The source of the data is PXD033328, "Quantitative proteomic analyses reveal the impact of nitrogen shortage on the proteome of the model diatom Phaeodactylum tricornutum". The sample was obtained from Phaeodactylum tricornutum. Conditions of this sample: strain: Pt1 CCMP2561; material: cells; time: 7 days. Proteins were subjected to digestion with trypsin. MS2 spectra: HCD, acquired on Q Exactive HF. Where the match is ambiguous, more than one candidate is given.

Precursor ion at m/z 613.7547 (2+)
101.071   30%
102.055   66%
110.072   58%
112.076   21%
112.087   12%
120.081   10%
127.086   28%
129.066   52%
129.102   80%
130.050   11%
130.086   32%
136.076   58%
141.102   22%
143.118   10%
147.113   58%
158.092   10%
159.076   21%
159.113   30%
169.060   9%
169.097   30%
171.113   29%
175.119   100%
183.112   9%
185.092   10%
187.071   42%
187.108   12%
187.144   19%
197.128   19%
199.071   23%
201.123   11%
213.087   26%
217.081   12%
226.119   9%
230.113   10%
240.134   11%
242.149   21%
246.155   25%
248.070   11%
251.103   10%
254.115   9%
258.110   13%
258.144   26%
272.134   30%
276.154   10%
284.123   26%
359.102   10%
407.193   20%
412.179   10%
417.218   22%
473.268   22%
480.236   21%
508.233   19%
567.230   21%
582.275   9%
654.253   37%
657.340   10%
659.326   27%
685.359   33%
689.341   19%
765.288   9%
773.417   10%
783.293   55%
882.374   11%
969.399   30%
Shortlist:
1. AGESVESC[Carbamidomethyl]MEK: firm
Calculated mass: 1225.4955 Da
Explained intensity: 36%
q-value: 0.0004
Protein: CBS domain-containing protein (PHATRDRAFT_47178, B7G2R8)
Protein positions: 116-126
Residues whose order the peaks leave open: A1-G2
Annotated peaks: 101.071: a2 | 102.055: Imm-E | 129.066: b2 | 129.102: y1-H2O | 130.086: y1-NH3 | 147.113: y1 | 230.113: a3 | 258.110: b3 | 258.144: y2-H2O | 276.154: y2 | 407.193: y3 | 567.230: y4 | 654.253: y5 | 765.288: y6-H2O | 783.293: y6 | 882.374: y7 | 969.399: y8